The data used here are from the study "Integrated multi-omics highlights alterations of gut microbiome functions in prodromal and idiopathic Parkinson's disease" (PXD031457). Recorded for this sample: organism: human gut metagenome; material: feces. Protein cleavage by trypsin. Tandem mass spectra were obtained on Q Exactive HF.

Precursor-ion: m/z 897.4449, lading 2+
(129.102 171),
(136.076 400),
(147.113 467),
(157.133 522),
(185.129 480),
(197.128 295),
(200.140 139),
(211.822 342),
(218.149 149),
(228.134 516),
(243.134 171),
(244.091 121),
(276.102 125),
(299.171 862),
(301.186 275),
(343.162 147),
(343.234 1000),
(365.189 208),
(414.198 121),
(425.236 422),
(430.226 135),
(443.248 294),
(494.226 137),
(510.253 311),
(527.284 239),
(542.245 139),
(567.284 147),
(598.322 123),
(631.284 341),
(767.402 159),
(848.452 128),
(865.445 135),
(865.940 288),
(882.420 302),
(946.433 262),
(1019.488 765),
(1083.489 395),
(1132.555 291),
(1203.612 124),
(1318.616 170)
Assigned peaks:
147.113 y1
218.149 y2
365.189 y3
494.226 y4
631.284 y5
946.433 y8
1083.489 y9
542.245 y9++
185.129 b2
299.171 b3
527.284 b5
598.322 b6
848.452 b8
129.102 y1-H2O
200.140 y2-H2O
301.186 y3-CH4SO
430.226 y4-CH4SO
567.284 y5-CH4SO
767.402 y7-CH4SO
882.420 y8-CH4SO
1019.488 y9-CH4SO
1203.612 y11-CH4SO
510.253 b5-NH3
157.133 a2
865.445 parent-CH4SO++
228.134 int. LN
343.162 int. NLD
414.198 int. NLDA
Candidate: ALNLDAIHDTVHEM(+15.99)AK
Confidence in the match: very high, 99%
Monoisotopic mass: 1792.8778 Da
Mass error: -1.4 ppm
Bond coverage: 11 of 15
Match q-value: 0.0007
Order not shown by the fragments: A1-L2, L4-D5, D9-V11